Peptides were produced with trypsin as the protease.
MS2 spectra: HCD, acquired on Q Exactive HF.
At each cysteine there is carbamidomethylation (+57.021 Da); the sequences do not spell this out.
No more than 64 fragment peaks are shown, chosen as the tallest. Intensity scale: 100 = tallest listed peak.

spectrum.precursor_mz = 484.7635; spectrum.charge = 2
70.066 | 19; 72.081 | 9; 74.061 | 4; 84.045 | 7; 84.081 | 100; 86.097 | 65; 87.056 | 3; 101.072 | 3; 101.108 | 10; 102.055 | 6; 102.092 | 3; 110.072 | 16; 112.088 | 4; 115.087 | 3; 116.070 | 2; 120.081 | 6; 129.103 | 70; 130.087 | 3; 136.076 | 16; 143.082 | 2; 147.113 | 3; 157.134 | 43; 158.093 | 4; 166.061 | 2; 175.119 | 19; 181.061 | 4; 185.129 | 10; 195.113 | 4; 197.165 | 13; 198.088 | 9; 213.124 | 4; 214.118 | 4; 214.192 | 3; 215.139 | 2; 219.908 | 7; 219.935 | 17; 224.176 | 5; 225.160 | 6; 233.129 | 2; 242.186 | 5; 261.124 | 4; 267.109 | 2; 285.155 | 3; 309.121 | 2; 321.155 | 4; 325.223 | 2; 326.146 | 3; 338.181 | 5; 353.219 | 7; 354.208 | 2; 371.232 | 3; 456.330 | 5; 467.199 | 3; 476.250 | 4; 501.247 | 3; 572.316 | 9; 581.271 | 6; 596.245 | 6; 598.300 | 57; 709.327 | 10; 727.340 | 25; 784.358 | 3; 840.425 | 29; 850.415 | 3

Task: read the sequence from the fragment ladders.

The precursor m/z of 484.7635 at charge 2+ translates to a neutral mass of 967.512 Da.

In the y series, reading runs from the C-terminus and begins at water plus a proton (19.018):
y1 175.119: +156.101 = R
y2 338.181: +163.062 = Y
y3 501.247: +163.066 = Y
y4 598.300: +97.053 = P
y5 727.340: +129.040 = E
y6 840.425: +113.085 = L/I
The gap from the last y ion to the whole peptide (MH+) is 128.09, which corresponds to K

b series, N-terminal residue first, counted from a proton (1.007):
b2 242.186: +241.179 = maybe K + L/I; order not shown
b3 371.232: +129.046 = E

Matched peptide: KLEPYYR. Calculated mass: 967.513 Da. Caveat: nothing in these steps tells L from I.

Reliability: very high
Labelled peaks:
ion	m/z
y1	175.119
y2	338.181
y3	501.247
y4	598.300
y5	727.340
y6	840.425
b2	242.186
b3	371.232
y1-17	158.093
y2-17	321.155
y4-17	581.271
y5-18	709.327
b2-18	224.176
b2-17	225.160
b3-18	353.219
a1	101.108
a2	214.192
precursor-17(2+)	476.250
internal PY-28	233.129
internal PY	261.124
P immonium	70.066
E-18 immonium	84.045
K-17 immonium	84.081
L/I immonium	86.097
E immonium	102.055
R-17 immonium	112.088
Y immonium	136.076